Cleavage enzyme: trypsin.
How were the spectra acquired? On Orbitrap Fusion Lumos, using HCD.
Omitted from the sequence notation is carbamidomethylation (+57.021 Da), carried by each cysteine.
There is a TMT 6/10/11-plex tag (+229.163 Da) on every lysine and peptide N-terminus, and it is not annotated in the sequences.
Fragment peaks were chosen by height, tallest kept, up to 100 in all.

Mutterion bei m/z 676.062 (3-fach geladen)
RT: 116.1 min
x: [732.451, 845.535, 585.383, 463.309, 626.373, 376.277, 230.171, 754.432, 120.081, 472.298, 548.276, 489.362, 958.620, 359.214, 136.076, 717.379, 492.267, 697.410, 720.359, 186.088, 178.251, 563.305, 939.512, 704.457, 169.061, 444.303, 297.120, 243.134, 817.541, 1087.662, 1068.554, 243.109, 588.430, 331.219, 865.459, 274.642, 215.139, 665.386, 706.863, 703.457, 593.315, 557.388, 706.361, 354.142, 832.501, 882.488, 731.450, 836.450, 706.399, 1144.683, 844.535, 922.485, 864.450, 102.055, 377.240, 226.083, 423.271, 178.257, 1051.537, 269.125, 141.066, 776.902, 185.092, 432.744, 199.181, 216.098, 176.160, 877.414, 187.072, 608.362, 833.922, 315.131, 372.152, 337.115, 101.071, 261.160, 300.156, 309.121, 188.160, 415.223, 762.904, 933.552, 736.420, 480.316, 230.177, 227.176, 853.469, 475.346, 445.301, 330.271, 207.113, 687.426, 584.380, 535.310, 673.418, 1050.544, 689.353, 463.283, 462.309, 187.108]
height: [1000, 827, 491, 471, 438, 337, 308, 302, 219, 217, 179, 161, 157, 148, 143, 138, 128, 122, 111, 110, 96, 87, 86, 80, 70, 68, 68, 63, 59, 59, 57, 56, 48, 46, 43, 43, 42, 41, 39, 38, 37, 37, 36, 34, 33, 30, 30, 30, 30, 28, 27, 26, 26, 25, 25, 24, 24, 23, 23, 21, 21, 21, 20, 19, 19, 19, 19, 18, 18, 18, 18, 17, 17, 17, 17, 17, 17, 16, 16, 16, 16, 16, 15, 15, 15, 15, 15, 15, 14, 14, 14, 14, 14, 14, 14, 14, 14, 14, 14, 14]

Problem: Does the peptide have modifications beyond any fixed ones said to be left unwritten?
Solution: No, none.

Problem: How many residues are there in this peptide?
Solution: 14 residues long.

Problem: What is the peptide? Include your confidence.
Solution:
1. EIIFLIEGQGAYSK, probability 0.99

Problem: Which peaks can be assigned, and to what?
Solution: imm(Q) (101.071), imm(E) (102.055), imm(F) (120.081), imm(Y) (136.076), internal EG-H2O (169.061), internal GQ (186.088), internal EG (187.072), internal II-CO (199.181), internal IE-CO (215.139), internal II (227.176), intact tag (230.171), internal GQG (243.109), internal IE (243.134), internal IF (261.160), internal EGQ-H2O (297.120), internal IEG (300.156), internal EGQ (315.131), a1 (331.219), b1 (359.214), internal EGQG (372.152), y1 (376.277), y6-H2O(2+) (432.744), a2 (444.303), y2-H2O (445.301), y2 (463.309), b2 (472.298), a3 (557.388), b3 (585.383), y3-H2O (608.362), y3 (626.373), y4 (697.410), a4 (704.457), b4 (732.451), y5-H2O (736.420), y5 (754.432), a5 (817.541), b5 (845.535), y6-NH3 (865.459), y6 (882.488), y7-NH3 (922.485), y7 (939.512), b6 (958.620), y8-H2O (1050.544), y8-NH3 (1051.537), y8 (1068.554), b7 (1087.662), b8 (1144.683)

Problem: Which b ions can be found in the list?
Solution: b1, b2, b3, b4, b5, b6, b7 and b8.